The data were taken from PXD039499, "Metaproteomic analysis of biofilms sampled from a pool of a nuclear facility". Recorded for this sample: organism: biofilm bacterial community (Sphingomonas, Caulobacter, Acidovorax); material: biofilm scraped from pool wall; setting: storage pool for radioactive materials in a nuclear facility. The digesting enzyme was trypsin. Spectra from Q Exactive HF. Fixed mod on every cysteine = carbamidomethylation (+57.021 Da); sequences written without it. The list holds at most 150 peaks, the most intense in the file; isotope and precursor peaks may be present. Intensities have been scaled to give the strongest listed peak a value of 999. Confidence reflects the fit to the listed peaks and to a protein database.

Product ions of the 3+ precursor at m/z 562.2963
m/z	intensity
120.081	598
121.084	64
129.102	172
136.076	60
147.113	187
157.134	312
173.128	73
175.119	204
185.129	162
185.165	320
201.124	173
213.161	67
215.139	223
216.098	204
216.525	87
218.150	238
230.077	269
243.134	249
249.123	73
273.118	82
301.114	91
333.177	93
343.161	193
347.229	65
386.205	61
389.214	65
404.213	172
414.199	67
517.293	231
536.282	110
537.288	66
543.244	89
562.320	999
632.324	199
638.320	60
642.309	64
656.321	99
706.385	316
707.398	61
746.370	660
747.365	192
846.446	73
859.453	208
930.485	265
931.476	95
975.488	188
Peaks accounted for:
ion	m/z
y1 +K	147.113
y2 +A	218.150
y3 +D	333.177
y4 +A	404.213
y5 +L	517.293
y6 +D	632.324
y7 +N	746.370
y8 +I	859.453
y9 +A	930.485
b3 +GGD	230.077
b4 +A	301.114
b5 +L	414.199
b6 +E	543.244
b7 +L	656.321
y1-H2O	129.102
y2-NH3	201.124
y4-H2O	386.205
b7-H2O	638.320
a4	273.118
int AL-CO	157.134
int AL	185.129
int LV-CO	185.165
int LV	213.161
int LE-CO	215.139
int LE	243.134
int IND	343.161
Sequence: GGDALELVAINDLADAK
Est. probability: 0.50
Other contenders: GEGGLELVAINDLADAK [0.45]
Observed mass: 1683.867 Da